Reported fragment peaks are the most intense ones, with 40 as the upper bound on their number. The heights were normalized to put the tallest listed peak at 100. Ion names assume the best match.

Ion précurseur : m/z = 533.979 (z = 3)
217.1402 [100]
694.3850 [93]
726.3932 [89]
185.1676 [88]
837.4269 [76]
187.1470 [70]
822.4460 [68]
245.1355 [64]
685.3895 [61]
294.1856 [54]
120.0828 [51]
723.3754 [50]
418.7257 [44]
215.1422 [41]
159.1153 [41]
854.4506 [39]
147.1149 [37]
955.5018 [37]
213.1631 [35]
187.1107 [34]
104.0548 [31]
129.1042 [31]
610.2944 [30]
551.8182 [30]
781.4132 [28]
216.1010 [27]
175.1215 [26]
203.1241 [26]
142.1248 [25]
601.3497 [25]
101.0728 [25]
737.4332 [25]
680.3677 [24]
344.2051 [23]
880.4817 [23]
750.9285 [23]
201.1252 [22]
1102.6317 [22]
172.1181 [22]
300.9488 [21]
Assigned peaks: 175.1215: y1 | 185.1676: a2 | 213.1631: b2 | 551.8182: y9²⁺ | 601.3497: y10²⁺ | 694.3850: y12²⁺ | 750.9285: y13²⁺ | 1102.6317: y9
Plausible peptides:
1. VLGEVTEDKLEIVR | 90%
Modifications: none; Bond coverage: 5 of 13; From protein: GMP synthase [glutamine-hydrolyzing] (guaA, A0A1D2LS55); Location: 398-411; Protein's organism: Brochothrix thermosphacta; Observed mass: 1598.915 Da
Apparently also in the isolation window: MLVIDGGFSK (2+, m/z 533.79): 147.1149: y1 | 245.1355: b2 | 344.2051: b3 | 610.2944: y6 | 723.3754: y7 | 822.4460: y8

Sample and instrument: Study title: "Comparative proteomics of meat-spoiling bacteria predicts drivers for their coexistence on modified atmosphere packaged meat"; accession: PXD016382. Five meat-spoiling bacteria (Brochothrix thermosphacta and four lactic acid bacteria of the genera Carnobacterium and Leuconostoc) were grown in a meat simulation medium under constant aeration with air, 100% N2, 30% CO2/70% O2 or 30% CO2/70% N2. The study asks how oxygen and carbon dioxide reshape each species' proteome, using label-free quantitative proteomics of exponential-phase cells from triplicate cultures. Experimental condition: material: bacterial cells; medium: meat simulation medium; time: exponential growth phase. The proteins had been digested by trypsin. Mass spectrometer Q Exactive HF-X, fragmentation HCD.